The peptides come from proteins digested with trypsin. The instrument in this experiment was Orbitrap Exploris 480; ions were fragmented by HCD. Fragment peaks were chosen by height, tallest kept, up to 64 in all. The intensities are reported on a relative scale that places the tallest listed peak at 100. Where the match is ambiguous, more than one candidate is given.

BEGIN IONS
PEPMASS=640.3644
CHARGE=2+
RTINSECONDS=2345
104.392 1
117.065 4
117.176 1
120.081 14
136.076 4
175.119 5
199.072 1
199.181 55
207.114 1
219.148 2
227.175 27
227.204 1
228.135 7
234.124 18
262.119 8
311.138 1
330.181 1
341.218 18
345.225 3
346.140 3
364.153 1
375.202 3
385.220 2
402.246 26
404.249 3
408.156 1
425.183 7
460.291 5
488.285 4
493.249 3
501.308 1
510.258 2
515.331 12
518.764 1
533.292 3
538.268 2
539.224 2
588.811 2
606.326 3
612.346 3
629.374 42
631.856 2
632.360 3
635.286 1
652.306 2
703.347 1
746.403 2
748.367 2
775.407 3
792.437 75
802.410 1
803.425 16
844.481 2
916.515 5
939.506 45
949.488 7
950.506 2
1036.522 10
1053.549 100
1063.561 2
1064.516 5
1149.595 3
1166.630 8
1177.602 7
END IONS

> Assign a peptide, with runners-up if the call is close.
LLNFYNIGGIR - 99%

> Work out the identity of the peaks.
120.081 is imm. F | 136.076 is imm. Y | 175.119 is y1 | 199.181 is a2 | 227.175 is b2 | 228.135 is internal LN | 234.124 is internal NF-CO | 262.119 is internal NF | 311.138 is internal FY | 341.218 is b3 | 345.225 is y3 | 375.202 is internal LNF | 385.220 is y4-NH3 | 402.246 is y4 | 425.183 is internal NFY | 460.291 is a4 | 488.285 is b4 | 515.331 is y5 | 518.764 is y9-NH3²⁺ | 538.268 is internal LNFY | 539.224 is internal NFYN | 612.346 is y6-NH3 | 629.374 is y6 | 748.367 is b6-NH3 | 775.407 is y7-NH3 | 792.437 is y7 | 939.506 is y8 | 1036.522 is y9-NH3 | 1053.549 is y9 | 1166.630 is y10

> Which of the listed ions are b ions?
b2, b3 and b4.

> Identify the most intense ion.
m/z 1053.549 represents y9, namely the last 9 residues (NFYNIGGIR), charge 1+.

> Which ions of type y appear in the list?
y1, y3, y4, y5, y6, y7, y8, y9 and y10.

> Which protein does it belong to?
DUF4177 domain-containing protein (Celly_1987, F0RDP8, Cellulophaga lytica), residues 83 to 93.